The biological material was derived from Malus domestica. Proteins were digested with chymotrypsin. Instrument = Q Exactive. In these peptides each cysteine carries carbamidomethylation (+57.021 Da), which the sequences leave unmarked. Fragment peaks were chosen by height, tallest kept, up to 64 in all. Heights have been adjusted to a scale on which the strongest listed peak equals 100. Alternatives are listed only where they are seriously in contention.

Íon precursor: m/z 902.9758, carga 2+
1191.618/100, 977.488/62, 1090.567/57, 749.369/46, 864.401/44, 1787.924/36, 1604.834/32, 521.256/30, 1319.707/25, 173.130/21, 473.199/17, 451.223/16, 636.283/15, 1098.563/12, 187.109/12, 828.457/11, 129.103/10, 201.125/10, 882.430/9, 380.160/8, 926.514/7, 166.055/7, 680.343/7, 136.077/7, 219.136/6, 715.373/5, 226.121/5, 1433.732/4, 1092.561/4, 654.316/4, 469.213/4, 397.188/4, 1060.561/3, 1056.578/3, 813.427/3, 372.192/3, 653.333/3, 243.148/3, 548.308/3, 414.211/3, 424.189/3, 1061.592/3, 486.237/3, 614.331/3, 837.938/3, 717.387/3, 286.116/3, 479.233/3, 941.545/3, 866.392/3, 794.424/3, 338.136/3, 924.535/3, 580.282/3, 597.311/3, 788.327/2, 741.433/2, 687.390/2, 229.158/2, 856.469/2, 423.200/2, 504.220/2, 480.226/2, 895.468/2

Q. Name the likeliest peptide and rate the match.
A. TVGNNKTLLDIDNTRM, 99%

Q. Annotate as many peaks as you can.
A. 173.130 a_2 | 201.125 b_2 | 243.148 NK internal | 286.116 GNN internal | 372.192 b_4 | 414.211 GNNK internal | 469.213 b_5-NH3 | 486.237 b_5 | 504.220 y_4-NH3 | 521.256 y_4 | 597.311 b_6-NH3 | 614.331 b_6 | 636.283 y_5 | 687.390 a_7 | 715.373 b_7 | 717.387 y_12²⁺ | 749.369 y_6 | 828.457 b_8 | 864.401 y_7 | 924.535 b_9-NH3 | 941.545 b_9 | 977.488 y_8 | 1056.578 b_10 | 1090.567 y_9 | 1191.618 y_10 | 1319.707 y_11 | 1433.732 y_12 | 1604.834 y_14

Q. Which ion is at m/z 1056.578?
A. The identity of the m/z 1056.578 peak is b_10: the first 10 residues (TVGNNKTLLD), charge 1+.

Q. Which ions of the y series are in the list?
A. y4, y5, y6, y7, y8, y9, y10, y11, y12 and y14.